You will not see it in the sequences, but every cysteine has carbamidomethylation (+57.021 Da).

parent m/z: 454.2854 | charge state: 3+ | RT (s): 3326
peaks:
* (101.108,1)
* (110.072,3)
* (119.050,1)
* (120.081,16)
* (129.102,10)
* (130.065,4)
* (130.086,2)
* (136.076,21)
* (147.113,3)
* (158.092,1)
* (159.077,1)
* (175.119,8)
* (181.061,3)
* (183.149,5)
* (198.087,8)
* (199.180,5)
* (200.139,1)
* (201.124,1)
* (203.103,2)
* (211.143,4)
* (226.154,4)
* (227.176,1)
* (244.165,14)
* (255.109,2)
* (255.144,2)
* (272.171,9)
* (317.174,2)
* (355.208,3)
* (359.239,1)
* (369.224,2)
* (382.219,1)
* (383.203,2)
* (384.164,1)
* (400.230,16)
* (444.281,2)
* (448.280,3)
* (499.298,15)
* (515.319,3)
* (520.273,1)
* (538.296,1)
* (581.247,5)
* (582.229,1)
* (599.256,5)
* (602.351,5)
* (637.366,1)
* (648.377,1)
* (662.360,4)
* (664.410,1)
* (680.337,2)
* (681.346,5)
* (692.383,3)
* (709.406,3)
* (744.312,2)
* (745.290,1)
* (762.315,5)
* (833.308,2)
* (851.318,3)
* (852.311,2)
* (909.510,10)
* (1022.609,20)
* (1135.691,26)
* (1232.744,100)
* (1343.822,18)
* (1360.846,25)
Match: KPLISLPSRPPR, 0.99
Chemical formula: C62H109N19O15
Calculated monoisotopic mass: 1359.8351 Da
Mass error: -0.5 ppm
Bond coverage: 7 of 11
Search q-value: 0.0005
Peak labels: 101.108 = a1, 158.092 = y1-NH3, 175.119 = y1, 183.149 = internal PL-CO, 199.180 = internal LI-CO, 201.124 = internal IS, 211.143 = internal PL, 226.154 = b2, 227.176 = internal LI, 255.144 = y2-NH3, 272.171 = y2, 355.208 = y6++, 369.224 = y3, 448.280 = precursor-H2O+++, 692.383 = y6-NH3, 709.406 = y6, 1022.609 = y9, 1135.691 = y10, 1232.744 = y11, 1360.846 = precursor

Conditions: The sample was prepared from Drosophila melanogaster. Sperm in LDS buffer with reducing agent, 1D SDS-PAGE, in-gel trypsin digestion; nano C18 EASY-spray column, 120 min acetonitrile gradient; Q Exactive, data-dependent Top 20 MS/MS. Conditions of this sample: strain: w1118; material: sperm from seminal vesicles; time: 7 days old; medium: cornmeal medium. Protease used: trypsin. The experiment used Q Exactive as its mass spectrometer.